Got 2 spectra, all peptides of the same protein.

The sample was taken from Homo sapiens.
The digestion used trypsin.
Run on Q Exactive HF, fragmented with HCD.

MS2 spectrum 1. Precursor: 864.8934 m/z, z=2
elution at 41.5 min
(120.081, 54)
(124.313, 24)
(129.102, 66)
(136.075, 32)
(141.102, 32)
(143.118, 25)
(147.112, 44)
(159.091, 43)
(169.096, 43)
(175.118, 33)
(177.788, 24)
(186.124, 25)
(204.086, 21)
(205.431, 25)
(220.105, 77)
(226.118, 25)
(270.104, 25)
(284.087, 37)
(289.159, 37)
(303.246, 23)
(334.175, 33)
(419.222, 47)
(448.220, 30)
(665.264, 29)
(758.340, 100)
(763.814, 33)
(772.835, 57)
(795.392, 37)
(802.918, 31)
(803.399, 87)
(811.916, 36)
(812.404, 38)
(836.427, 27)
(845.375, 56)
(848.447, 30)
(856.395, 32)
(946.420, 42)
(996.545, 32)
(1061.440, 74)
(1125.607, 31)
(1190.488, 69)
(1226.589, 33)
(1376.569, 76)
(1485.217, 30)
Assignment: LAPAWEDTSPEQDNR (99%)
Marked peaks:
159.091 → imm W
175.118 → y(1)+
289.159 → y(2)+
758.340 → y(6)+
772.835 → y(13)++
845.375 → y(7)+
946.420 → y(8)+
1061.440 → y(9)+
1190.488 → y(10)+
1376.569 → y(11)+

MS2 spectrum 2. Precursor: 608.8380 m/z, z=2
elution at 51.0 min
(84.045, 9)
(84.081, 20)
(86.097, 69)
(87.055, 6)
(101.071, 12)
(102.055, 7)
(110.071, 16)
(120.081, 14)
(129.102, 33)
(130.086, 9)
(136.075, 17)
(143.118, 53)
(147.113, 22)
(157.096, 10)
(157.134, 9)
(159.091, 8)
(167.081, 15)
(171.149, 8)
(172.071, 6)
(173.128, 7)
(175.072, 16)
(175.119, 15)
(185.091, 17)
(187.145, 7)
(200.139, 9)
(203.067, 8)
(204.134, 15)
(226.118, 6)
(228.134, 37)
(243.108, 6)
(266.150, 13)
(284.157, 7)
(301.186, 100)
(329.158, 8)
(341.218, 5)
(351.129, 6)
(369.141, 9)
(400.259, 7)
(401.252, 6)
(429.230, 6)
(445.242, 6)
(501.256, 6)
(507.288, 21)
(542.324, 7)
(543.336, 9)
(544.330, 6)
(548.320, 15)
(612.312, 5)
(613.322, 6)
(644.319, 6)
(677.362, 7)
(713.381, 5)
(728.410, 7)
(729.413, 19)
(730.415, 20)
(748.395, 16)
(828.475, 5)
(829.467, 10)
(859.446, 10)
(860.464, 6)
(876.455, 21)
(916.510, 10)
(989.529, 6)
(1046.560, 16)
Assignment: (+57.02)-LGIQAEPLYR (85%)
Marked peaks:
84.045 → imm E-H2O
86.097 → imm L/I
101.071 → imm Q
102.055 → imm E
136.075 → imm Y
143.118 → a(1)+
175.119 → y(1)+
200.139 → a(2)+
228.134 → b(2)+
341.218 → b(3)+
548.320 → y(4)+
677.362 → y(5)+
748.395 → y(6)+
876.455 → y(7)+
1046.560 → y(9)+

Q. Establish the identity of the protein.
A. Microtubule-associated protein 1A (MAP1A, P78559).